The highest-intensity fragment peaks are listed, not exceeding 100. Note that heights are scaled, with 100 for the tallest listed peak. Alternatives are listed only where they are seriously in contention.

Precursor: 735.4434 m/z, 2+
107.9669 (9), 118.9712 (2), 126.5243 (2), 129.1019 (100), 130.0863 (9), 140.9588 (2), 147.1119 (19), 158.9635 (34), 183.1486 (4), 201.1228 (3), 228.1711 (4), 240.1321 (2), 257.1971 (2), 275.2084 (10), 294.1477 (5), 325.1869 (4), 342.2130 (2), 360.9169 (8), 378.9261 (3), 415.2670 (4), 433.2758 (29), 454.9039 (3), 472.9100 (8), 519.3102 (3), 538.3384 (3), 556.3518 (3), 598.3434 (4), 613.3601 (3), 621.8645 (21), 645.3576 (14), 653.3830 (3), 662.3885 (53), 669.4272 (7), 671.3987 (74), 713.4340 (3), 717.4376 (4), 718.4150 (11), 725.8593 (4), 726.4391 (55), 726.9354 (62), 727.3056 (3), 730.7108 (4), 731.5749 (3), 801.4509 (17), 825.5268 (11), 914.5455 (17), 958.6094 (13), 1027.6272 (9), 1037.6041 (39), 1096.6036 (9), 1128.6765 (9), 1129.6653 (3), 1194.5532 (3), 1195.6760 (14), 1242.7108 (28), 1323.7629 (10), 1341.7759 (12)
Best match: KVNTLIRPDGTKK
Certainty: very strong
Lower-ranked matches: n/a
Modifications: none; Chemical formula: C64H116N20O19; Monoisotopic mass: 1468.8726 Da; Explained intensity: 82%; Cleavages seen: 10 of 12; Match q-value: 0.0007; Precursor neutral mass: 1468.872 Da
Fragment assignments:
y1-H2O	129.1019
y1-NH3	130.0863
y1	147.1119
b2	228.1711
y2-H2O	257.1971
y2	275.2084
b3-NH3	325.1869
b3	342.2130
y4-H2O	415.2670
y4	433.2758
b9²⁺	519.3102
b5-H2O	538.3384
b5	556.3518
b11²⁺	598.3434
y11-NH3²⁺	613.3601
y11²⁺	621.8645
y6	645.3576
b12-H2O²⁺	653.3830
b12²⁺	662.3885
b6	669.4272
y12²⁺	671.3987
prec-H2O²⁺	726.4391
prec-NH3²⁺	726.9354
y7	801.4509
b7	825.5268
y8	914.5455
y9	1027.6272
b9	1037.6041
y10	1128.6765
b11	1195.6760
y11	1242.7108
b12	1323.7629
y12	1341.7759

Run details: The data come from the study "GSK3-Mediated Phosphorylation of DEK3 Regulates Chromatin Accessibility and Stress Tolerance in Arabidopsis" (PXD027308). The biological source of the sample is Arabidopsis thaliana. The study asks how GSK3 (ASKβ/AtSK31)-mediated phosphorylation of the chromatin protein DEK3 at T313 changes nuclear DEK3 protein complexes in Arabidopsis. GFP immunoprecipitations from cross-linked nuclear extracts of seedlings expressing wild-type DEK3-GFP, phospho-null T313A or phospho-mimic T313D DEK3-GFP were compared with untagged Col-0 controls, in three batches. Recorded for this sample: material: seedling nuclei; time: 10 days old; genotype: DEK3-GFP wild type; treatment: GFP immunoprecipitation; extract: anti-GFP pull-down of cross-linked nuclear extract. Protein digestion was performed with trypsin. These are HCD spectra acquired on Q Exactive.